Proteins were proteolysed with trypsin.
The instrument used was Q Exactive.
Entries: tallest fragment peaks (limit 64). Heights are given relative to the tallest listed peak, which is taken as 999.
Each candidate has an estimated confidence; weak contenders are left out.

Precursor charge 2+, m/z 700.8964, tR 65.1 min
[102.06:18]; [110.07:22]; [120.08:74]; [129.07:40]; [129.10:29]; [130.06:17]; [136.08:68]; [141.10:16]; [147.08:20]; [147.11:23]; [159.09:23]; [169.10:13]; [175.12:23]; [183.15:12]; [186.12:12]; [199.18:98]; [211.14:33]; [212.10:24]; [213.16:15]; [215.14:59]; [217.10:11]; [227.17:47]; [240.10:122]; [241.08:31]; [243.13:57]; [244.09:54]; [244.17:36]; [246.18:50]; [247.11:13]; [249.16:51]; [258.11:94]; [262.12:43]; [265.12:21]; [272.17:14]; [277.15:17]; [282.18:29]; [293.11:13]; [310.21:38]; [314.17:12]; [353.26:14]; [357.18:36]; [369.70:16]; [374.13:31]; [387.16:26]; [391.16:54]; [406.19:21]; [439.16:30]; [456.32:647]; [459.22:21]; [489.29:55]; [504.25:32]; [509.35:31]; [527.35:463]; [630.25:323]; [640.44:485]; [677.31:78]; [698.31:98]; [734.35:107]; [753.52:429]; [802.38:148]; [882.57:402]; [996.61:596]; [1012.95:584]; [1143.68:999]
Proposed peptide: EQFNELIAPLVK [0.99]
Modifications: none; Bonds covered: 9 of 11; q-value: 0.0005
Fragment ions:
ion	m/z
a1	102.06
imm(F)	120.08
y1-18	129.10
int AP-28	141.10
y1	147.11
int AP	169.10
int PL-28	183.15
int LI-28	199.18
int PL	211.14
int LV	213.16
int EL-28	215.14
int LI	227.17
b2-18	240.10
b2-17	241.08
int EL	243.13
int NE	244.09
y2	246.18
b2	258.11
int FN	262.12
int IAP	282.18
int PLV	310.21
int NEL	357.18
b3-18	387.16
int FNE	391.16
y4	456.32
int FNEL	504.25
y5	527.35
b5-18	630.25
y6	640.44
y7	753.52
y8	882.57
y9	996.61
y10	1143.68